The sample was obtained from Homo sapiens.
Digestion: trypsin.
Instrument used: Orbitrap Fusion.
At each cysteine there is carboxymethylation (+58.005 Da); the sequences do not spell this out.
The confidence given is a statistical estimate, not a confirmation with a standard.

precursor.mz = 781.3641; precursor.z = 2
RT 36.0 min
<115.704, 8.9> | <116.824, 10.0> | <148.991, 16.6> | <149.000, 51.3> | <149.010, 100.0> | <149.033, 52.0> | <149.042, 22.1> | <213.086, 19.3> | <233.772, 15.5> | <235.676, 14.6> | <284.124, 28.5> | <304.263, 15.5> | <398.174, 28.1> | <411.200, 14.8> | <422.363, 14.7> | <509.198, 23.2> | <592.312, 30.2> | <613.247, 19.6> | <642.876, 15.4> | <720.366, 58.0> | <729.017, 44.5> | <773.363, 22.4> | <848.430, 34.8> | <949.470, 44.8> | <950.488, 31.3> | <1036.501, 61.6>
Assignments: 213.086 b2 | 284.124 b3 | 398.174 b4 | 411.200 int. PANQ | 509.198 b5-NH3 | 592.312 y6 | 613.247 b6 | 720.366 y8 | 848.430 y9 | 949.470 y10 | 1036.501 y11
Sequence: DPANQSTQGASTAASR
Conf.: near certain, 99%
Mods: none; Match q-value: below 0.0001; From protein: Rho GTPase-activating protein 31 (ARHGAP31, Q2M1Z3); Residues: 721-736; Taxon: Homo sapiens; Precursor neutral mass: 1560.714 Da; Order taken from the database: D1-P2, G9-A10, S11-R16